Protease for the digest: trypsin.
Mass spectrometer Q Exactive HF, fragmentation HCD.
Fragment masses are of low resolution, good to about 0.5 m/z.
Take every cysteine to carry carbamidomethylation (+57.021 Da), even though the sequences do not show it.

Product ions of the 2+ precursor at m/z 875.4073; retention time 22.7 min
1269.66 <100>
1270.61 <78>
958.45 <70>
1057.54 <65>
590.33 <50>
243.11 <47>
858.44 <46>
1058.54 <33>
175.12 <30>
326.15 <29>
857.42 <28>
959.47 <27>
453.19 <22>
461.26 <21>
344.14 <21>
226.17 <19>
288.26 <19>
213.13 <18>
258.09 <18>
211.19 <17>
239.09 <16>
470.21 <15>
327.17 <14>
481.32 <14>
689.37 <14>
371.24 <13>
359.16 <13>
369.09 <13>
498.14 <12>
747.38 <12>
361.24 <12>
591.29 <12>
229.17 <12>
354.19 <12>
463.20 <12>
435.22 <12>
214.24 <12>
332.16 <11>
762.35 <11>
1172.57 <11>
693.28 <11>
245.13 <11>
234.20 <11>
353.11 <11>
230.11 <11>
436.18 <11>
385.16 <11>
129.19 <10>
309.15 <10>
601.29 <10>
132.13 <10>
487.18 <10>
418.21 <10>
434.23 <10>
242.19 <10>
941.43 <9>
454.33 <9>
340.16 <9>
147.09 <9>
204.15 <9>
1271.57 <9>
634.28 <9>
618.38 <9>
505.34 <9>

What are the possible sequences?
NQTHPDVPVGDESQAR (99%)

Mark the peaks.
175.12: y1+, 226.17: b2-NH3+, 229.17: y2-NH3+, 243.11: b2+, 326.15: b3-H2O+, 344.14: b3+, 453.19: a4+, 461.26: y4+, 463.20: b4-H2O+, 481.32: b4+, 590.33: y5+, 591.29: y5+ M+1, 693.28: b6+, 762.35: y7+, 941.43: y9-NH3+, 958.45: y9+, 959.47: y9+ M+1, 1057.54: y10+, 1058.54: y10+ M+1, 1172.57: y11+, 1269.66: y12+, 1270.61: y12+ M+1